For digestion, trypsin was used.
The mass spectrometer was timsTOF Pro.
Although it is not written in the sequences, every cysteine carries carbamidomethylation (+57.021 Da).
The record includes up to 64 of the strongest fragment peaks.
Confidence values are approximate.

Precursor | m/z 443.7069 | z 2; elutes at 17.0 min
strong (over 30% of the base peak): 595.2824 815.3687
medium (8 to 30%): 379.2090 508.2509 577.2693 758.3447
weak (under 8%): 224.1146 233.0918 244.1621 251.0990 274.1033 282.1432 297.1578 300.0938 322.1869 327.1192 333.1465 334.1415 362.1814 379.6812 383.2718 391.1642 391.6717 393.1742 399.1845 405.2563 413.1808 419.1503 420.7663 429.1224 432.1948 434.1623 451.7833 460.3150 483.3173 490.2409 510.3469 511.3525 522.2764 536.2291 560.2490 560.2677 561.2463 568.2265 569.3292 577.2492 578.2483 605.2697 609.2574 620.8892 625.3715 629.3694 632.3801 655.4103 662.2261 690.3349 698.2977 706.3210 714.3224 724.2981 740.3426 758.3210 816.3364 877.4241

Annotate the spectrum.
322.1869 is y2 | 379.2090 is y3 | 508.2509 is y4 | 595.2824 is y5 | 758.3447 is y6 | 379.6812 is y6++ | 815.3687 is y7 | 362.1814 is y3-NH3 | 490.2409 is y4-H2O | 577.2693 is y5-H2O | 740.3426 is y6-H2O | 399.1845 is y7-H2O++ | 274.1033 is internal SQ[Deamidated]G | 334.1415 is internal Q[Deamidated]GF

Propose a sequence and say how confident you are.
- AGYSQ[Deamidated]GFR (confidence 99%)

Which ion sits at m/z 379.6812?
Peak at m/z 379.6812, assigned y6++: the last 6 residues (YSQGFR), charge 2+.

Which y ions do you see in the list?
y2, y3, y4, y5, y6 and y7.